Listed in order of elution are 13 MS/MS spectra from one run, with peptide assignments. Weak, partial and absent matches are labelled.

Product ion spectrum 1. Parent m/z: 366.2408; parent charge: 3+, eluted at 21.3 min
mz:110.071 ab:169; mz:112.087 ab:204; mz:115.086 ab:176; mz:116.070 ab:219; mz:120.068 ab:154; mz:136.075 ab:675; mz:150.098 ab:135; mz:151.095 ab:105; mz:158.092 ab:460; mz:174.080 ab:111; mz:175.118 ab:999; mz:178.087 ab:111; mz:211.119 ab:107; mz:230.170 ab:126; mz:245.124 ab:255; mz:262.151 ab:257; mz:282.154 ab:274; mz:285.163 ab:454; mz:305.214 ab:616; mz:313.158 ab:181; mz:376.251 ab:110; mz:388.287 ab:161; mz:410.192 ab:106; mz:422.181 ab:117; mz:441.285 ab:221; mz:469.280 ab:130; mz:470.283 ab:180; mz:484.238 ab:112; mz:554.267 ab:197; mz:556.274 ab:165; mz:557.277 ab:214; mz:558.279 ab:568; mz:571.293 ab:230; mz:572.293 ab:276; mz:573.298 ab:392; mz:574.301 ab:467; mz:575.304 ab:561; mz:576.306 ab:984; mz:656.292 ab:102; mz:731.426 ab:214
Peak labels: no ion series assigned
Proposed peptides: no reliable match

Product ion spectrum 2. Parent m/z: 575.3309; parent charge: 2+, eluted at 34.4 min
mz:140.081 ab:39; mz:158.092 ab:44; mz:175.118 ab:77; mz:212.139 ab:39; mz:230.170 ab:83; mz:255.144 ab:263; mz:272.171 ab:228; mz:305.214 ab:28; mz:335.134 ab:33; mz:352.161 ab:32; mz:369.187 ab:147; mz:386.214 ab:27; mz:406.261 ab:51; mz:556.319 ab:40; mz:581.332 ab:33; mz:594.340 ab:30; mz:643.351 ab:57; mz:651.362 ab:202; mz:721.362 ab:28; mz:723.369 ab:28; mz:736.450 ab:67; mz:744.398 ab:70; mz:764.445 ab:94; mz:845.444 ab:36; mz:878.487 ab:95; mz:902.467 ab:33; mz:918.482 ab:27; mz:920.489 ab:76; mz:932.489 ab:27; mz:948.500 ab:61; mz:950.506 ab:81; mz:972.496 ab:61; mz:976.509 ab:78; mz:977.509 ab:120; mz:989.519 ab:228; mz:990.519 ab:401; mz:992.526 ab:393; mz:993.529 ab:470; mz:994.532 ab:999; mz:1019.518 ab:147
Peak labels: 175.118 y1 | 272.171 y2 | 643.351 y6 | 744.398 y7 | 406.261 b1 | 878.487 b6 | 158.092 y1-NH3 | 255.144 y2-NH3 | 305.214 tag ion
Proposed peptides:
1. [TMTpro]-TTQATAPR (low, 60%)

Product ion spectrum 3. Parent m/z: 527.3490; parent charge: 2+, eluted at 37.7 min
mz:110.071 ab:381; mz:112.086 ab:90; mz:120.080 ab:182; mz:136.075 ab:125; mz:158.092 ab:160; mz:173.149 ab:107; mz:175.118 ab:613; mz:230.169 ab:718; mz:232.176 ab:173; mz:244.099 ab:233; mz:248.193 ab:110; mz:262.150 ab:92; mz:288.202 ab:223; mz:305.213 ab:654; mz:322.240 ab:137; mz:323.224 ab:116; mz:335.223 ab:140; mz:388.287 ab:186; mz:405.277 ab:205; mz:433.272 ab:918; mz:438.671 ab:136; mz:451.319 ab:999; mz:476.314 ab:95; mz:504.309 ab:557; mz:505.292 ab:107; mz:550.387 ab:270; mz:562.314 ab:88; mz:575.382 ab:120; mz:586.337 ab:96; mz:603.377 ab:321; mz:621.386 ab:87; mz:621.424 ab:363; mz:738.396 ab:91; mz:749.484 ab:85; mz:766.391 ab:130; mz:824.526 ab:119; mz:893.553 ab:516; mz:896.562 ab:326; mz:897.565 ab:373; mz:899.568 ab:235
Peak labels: no ion series assigned
Proposed peptides: no confident match

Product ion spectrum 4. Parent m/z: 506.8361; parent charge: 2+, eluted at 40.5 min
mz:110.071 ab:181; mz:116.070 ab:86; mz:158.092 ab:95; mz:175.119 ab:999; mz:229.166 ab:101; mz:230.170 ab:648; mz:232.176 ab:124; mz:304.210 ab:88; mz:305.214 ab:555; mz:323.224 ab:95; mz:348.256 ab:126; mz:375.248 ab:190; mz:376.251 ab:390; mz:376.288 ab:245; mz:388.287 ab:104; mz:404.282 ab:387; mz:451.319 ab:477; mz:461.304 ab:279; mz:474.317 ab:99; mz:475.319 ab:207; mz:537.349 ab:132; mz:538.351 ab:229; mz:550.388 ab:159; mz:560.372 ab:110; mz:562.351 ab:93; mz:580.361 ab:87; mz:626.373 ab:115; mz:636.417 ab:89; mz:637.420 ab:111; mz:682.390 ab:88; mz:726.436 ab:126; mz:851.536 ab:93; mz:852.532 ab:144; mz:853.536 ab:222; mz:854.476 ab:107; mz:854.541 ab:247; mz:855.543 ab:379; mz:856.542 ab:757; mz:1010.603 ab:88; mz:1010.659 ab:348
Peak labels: no ion series assigned
Proposed peptides: no reliable match

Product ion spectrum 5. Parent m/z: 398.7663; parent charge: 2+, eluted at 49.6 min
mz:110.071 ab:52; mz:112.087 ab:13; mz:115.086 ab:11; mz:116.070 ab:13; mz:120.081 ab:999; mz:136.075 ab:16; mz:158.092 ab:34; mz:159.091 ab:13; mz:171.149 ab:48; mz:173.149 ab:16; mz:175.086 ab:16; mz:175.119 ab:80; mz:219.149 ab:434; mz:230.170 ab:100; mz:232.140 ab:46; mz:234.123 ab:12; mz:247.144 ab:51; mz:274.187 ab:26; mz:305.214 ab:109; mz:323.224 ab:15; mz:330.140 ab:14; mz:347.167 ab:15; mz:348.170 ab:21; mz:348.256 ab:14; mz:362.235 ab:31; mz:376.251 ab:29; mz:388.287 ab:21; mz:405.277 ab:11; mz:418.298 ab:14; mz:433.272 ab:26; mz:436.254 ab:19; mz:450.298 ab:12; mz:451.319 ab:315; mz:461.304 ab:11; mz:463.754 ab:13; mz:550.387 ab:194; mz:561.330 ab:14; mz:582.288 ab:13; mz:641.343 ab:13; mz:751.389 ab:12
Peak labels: no ion series assigned
Proposed peptides: no reliable match

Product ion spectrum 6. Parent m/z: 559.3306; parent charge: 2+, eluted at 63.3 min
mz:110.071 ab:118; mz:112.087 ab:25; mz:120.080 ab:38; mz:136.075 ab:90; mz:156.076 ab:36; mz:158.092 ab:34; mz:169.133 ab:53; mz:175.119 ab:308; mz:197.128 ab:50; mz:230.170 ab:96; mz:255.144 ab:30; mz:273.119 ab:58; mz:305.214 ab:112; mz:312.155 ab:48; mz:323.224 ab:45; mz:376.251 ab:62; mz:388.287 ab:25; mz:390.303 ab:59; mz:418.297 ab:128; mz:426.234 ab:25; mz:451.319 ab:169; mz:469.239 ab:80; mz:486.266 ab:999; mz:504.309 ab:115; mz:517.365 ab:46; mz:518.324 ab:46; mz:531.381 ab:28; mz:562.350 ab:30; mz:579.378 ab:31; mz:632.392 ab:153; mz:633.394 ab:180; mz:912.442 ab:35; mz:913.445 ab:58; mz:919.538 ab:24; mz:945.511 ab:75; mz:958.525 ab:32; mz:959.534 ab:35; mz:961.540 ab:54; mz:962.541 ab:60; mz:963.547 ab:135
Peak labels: no ion series assigned
Proposed peptides: no peptide assigned

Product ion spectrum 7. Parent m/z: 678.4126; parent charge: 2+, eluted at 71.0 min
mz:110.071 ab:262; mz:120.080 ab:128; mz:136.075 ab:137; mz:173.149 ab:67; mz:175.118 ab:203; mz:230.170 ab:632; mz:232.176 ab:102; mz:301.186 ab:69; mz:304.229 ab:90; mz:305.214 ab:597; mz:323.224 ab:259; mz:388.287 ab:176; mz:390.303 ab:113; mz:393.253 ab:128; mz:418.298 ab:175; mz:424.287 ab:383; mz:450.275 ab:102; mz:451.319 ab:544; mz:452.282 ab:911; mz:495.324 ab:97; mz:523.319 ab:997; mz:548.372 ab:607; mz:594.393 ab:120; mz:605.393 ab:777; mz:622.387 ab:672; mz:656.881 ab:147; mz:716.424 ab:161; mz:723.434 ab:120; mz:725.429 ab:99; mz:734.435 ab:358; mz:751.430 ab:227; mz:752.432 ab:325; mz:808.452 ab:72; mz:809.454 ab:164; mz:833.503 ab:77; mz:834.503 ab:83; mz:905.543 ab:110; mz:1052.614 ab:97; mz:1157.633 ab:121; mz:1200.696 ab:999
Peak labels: no ion series assigned
Proposed peptides: none found

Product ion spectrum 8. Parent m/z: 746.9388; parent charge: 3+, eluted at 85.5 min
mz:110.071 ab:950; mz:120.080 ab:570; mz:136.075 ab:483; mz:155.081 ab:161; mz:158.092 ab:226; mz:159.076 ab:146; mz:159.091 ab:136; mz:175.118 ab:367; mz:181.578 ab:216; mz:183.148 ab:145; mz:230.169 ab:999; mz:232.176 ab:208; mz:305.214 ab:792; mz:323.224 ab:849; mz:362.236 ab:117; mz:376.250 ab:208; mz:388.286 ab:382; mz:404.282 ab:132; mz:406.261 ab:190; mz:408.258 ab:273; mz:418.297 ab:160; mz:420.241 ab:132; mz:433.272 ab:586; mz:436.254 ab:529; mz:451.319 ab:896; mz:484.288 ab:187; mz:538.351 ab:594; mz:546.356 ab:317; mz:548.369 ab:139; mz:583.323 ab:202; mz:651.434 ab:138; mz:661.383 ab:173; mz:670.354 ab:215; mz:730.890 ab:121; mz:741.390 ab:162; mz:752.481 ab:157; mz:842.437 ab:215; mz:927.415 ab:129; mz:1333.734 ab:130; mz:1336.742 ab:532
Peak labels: no ion series assigned
Proposed peptides: unidentified

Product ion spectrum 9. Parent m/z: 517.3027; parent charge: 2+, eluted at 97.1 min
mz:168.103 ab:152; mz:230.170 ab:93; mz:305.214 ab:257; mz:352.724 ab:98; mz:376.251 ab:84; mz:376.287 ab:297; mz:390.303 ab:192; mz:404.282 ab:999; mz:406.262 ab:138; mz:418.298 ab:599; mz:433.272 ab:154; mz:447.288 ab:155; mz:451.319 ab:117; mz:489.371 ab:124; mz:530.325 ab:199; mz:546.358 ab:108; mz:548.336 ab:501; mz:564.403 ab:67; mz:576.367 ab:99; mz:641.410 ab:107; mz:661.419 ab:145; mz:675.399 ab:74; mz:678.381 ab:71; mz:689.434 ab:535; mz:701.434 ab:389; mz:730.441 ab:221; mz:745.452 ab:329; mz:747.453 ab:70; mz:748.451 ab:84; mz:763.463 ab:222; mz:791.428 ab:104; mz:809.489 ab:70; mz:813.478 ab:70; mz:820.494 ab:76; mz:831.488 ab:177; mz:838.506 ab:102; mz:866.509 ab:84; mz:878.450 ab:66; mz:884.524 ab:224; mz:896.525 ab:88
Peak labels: no ion series assigned
Proposed peptides: no reliable match

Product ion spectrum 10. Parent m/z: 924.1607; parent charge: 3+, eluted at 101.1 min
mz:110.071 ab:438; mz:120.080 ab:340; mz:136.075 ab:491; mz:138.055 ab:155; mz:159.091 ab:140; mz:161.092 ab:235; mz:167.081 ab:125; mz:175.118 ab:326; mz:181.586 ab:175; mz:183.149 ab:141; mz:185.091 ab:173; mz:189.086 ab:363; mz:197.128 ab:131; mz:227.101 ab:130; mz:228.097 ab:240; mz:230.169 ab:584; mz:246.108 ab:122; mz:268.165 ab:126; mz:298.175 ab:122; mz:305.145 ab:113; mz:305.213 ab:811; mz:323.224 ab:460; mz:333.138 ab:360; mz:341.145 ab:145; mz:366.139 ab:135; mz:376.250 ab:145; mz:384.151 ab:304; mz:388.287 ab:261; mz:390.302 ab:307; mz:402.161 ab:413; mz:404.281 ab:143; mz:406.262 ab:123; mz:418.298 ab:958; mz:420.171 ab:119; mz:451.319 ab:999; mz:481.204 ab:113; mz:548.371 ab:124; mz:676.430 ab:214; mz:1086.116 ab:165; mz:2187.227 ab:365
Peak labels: no ion series assigned
Proposed peptides: no peptide assigned

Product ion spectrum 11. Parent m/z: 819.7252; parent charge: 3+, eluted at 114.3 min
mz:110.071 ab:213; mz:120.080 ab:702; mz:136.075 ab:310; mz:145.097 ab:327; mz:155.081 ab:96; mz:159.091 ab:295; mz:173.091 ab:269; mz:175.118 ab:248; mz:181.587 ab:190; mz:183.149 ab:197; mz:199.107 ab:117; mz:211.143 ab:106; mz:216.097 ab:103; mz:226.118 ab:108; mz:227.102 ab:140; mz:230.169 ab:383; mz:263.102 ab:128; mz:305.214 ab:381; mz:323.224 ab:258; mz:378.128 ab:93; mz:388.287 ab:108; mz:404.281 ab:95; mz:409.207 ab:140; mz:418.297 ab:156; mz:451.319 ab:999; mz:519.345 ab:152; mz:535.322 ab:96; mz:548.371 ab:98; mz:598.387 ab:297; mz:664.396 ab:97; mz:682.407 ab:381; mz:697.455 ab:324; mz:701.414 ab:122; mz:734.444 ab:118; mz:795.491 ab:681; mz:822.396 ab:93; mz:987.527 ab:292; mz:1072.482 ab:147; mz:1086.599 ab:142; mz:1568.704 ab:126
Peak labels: no ion series assigned
Proposed peptides: unidentified

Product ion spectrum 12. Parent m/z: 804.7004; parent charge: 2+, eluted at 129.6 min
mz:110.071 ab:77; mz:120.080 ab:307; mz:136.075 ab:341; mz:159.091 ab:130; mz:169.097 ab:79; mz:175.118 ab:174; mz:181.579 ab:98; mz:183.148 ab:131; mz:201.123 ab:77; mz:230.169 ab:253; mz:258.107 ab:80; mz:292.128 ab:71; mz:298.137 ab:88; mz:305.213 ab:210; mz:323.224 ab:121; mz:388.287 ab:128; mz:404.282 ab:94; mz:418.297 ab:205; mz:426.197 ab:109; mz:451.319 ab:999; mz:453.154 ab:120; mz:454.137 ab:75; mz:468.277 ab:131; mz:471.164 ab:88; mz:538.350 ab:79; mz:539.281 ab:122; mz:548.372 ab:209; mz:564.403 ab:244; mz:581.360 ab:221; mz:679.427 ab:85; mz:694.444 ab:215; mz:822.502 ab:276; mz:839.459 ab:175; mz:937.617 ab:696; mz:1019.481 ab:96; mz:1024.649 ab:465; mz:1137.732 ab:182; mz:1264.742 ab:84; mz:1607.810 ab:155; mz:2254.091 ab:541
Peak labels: no ion series assigned
Proposed peptides: not identified

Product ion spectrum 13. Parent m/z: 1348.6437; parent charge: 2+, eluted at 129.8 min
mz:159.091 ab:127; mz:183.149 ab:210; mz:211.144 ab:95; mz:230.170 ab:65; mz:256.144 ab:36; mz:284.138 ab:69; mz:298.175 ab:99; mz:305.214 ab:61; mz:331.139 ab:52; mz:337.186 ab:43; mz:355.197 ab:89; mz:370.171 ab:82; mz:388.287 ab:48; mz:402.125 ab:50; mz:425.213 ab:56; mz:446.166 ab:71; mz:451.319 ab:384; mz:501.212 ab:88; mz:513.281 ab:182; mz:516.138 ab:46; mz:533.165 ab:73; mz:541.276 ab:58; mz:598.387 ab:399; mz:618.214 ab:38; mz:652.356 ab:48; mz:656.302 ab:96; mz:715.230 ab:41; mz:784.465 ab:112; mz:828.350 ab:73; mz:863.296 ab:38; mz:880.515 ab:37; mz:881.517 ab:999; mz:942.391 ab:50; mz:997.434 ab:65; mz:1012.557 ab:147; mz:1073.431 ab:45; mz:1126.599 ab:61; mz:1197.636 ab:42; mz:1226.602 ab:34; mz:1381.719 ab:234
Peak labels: no ion series assigned
Proposed peptides: unassigned

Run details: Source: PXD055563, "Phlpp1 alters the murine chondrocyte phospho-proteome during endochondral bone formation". In terms of species, the sample is from Mus musculus. Sample conditions: material: chondrocytes; extract: total protein (unenriched); fraction: 11. Digestion of the proteins employed trypsin. Instrument of acquisition: Orbitrap Fusion Lumos.